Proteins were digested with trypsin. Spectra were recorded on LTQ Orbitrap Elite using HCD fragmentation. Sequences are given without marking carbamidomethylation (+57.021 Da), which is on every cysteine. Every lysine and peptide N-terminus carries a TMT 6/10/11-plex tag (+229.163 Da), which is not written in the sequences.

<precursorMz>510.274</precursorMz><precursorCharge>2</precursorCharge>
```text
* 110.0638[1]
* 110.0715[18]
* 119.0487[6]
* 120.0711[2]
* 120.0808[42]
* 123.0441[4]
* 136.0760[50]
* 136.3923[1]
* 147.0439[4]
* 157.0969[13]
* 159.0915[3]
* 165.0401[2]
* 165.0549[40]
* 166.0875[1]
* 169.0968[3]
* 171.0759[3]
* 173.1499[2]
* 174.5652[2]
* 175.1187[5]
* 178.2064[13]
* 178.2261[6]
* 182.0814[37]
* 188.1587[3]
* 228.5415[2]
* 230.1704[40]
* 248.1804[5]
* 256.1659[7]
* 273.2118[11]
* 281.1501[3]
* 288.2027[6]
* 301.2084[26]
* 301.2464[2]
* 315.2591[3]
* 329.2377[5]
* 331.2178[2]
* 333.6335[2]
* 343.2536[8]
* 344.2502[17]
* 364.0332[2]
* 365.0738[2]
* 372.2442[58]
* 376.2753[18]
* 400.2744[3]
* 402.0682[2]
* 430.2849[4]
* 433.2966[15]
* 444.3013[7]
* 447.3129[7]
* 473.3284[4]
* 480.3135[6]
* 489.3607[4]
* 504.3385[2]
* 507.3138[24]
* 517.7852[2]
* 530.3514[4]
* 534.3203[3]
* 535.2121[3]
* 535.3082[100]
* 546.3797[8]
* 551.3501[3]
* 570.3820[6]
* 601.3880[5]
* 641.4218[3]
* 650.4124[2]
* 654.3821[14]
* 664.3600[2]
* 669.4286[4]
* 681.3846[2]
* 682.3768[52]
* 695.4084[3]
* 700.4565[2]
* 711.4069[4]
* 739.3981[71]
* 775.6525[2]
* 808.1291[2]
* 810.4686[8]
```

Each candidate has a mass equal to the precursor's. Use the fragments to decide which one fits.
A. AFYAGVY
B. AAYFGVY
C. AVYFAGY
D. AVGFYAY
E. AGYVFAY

B, sequence AAYFGVY. Totals of matched b and y ions: 5 for A, 7 for B, 3 for C, 3 for D and 2 for E.

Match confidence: 95%
Matched peaks: imm(F) (120.0808), imm(Y) (136.0760), internal-GV (157.0969), y(1) (182.0814), whole tag (230.1704), a(1) (273.2118), y(2) (281.1501), b(1) (301.2084), a(2) (344.2502), b(2) (372.2442), a(3) (507.3138), b(3) (535.3082), a(4) (654.3821), b(4)-H2O (664.3600), b(4) (682.3768), a(5) (711.4069), b(5) (739.3981)